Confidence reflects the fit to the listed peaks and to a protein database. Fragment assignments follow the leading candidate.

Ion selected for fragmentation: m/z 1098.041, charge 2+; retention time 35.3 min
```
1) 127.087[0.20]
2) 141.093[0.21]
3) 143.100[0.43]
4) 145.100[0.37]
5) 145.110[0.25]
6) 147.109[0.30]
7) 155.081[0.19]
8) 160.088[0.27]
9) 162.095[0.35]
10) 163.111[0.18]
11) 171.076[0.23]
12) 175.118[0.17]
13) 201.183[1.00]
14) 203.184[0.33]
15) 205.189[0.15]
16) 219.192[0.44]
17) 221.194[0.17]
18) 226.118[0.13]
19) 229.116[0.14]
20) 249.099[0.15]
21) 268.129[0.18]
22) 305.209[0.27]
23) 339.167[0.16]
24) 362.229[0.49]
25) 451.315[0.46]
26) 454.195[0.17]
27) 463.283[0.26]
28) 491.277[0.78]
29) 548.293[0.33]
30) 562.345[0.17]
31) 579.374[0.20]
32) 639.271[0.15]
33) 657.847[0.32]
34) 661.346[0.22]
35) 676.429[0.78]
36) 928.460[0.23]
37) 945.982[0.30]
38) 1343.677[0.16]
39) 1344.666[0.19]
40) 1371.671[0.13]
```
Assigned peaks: y1 +K[+304.2054] 451.315; y2 +Q 579.374; y2-NH3 562.345
First choice: [+304.2054]-WC[+57.0215]GTTQNYDADQK[+304.2054], 0.60
Observed mass: 2194.067 Da

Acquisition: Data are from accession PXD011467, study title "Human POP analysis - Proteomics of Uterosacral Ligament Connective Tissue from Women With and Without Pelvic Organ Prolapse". Taxonomy: Homo sapiens. The protease used was trypsin. Spectrometer: Q Exactive.